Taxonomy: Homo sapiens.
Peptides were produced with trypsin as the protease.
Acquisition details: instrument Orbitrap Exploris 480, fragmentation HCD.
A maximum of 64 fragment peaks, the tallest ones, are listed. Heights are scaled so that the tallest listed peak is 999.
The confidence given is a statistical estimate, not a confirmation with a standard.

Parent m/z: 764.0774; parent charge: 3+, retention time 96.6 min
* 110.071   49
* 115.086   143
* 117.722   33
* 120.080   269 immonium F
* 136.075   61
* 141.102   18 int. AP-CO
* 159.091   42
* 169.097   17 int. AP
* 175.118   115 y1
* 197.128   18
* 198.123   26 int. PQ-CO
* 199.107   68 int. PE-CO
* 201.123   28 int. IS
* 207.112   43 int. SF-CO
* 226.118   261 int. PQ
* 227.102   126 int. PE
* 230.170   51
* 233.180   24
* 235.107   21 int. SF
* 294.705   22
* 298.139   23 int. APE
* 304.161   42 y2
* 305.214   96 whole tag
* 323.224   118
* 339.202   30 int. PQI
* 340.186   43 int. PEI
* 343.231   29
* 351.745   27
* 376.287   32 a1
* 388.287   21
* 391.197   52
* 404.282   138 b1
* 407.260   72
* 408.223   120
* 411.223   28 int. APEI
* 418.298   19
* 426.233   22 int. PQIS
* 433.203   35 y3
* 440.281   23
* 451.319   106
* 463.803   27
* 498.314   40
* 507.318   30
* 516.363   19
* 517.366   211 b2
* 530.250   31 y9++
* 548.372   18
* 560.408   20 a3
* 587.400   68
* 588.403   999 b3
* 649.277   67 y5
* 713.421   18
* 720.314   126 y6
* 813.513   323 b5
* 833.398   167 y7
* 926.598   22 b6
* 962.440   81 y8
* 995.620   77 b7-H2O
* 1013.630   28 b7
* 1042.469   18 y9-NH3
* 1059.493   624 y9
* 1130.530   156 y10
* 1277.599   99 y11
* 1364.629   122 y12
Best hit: (tmtpro)-VLAPQISFAPEIASEEER [secure]
Monoisotopic mass: 2289.2177 Da
Share of listed intensity explained: 79%
Bond coverage: 15 of 17
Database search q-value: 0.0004
Species: Homo sapiens
Neutral mass: 2289.210 Da
Stretches of unproven order: P4-Q5, S14-E15